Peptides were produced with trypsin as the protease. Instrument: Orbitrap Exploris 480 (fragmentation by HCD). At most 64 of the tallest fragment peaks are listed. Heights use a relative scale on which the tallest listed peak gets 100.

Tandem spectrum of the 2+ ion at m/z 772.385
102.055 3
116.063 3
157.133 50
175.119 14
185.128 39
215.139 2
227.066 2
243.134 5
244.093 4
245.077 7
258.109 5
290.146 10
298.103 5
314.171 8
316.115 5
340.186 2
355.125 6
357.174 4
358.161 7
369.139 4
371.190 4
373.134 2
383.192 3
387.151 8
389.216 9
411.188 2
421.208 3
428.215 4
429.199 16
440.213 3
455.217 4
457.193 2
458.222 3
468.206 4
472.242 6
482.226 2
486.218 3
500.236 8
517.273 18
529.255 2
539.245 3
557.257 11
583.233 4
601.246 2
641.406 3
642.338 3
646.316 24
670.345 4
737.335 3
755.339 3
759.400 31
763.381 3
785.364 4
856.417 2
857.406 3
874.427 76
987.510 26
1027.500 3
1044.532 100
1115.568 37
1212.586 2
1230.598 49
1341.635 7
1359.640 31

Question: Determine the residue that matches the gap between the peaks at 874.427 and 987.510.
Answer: The two peaks differ by 113.083; this matches leucine or isoleucine (L/I), residue mass 113.084.

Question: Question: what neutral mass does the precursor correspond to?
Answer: 1542.755 Da [(m/z − 1.00728) × 2].

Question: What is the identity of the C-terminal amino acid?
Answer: R, arginine.

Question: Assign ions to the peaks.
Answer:
- 102.055: imm. E
- 157.133: a2+
- 175.119: y1+
- 185.128: b2+
- 215.139: int LE-CO
- 227.066: int ED-H2O
- 243.134: int LE
- 244.093: int DAG
- 245.077: int ED
- 258.109: int EQ
- 290.146: y2+
- 298.103: int EDA-H2O
- 314.171: b3+
- 316.115: int EDA
- 357.174: int EQV
- 358.161: int LED
- 371.190: int LEQ
- 373.134: int EDAG
- 389.216: y3+
- 411.188: b4-H2O+
- 429.199: b4+
- 472.242: a5+
- 482.226: b5-H2O+
- 486.218: int DLEQ
- 500.236: b5+
- 517.273: y4+
- 539.245: b6-H2O+
- 557.257: b6+
- 646.316: y5+
- 670.345: b7+
- 759.400: y6+
- 763.381: precursor-H2O++
- 785.364: b8+
- 856.417: y7-H2O+
- 857.406: y7-NH3+
- 874.427: y7+
- 987.510: y8+
- 1027.500: b10+
- 1044.532: y9+
- 1115.568: y10+
- 1212.586: y11-H2O+
- 1230.598: y11+
- 1341.635: y12-H2O+
- 1359.640: y12+

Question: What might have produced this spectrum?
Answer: ALEDAGLDLEQVDR
P(correct): 0.99
Runners-up: none